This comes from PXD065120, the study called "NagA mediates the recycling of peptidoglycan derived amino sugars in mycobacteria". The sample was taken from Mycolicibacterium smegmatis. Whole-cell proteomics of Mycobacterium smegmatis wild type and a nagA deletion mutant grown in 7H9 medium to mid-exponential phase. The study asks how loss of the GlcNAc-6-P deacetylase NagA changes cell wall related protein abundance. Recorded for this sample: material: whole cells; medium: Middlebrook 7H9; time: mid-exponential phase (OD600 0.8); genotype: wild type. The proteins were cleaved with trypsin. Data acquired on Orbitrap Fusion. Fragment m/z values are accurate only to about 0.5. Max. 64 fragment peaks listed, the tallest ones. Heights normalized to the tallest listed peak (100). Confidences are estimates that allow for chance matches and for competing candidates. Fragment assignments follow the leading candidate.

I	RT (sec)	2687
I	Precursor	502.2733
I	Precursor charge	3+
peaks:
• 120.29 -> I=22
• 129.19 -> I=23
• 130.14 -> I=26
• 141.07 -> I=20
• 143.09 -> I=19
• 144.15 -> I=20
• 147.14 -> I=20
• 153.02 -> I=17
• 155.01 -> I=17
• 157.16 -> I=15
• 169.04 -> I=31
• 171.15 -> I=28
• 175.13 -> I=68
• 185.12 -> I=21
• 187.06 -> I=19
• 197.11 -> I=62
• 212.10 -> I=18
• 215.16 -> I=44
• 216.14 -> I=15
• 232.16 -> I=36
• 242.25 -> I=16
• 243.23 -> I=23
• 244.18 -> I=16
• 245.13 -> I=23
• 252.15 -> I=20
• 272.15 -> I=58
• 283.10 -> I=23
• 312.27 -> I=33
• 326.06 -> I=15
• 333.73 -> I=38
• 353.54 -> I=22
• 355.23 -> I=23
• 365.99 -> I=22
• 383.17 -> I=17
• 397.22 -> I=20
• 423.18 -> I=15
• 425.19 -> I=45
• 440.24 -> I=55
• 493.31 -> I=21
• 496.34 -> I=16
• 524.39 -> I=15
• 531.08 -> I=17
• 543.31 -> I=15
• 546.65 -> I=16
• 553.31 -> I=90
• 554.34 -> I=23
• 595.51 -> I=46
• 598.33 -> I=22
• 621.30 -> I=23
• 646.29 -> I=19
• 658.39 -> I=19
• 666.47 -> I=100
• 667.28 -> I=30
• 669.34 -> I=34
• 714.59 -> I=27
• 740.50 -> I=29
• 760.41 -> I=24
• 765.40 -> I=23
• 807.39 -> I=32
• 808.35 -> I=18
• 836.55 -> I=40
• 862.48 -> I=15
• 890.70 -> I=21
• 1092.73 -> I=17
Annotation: 175.13 y1, 312.27 y2, 440.24 y3, 553.31 y4, 666.47 y5, 333.73 y5(2+), 765.40 y6, 836.55 y7, 1092.73 y11, 595.51 y12(2+), 169.04 b2, 598.33 b7, 669.34 b8, 740.50 b9, 524.39 b12-H2O(2+), 141.07 a2, 496.34 prec-H2O(3+), 554.34 y4+i, 667.28 y5+i
Leading candidate: APM(+15.99)PGGAAAVLLQHR
Chance of being right: 0.99
PTMs: oxidation on M3 | Elemental formula: C65H109N21O18S | Calculated mass: 1503.7980 Da | Intensity explained: 41%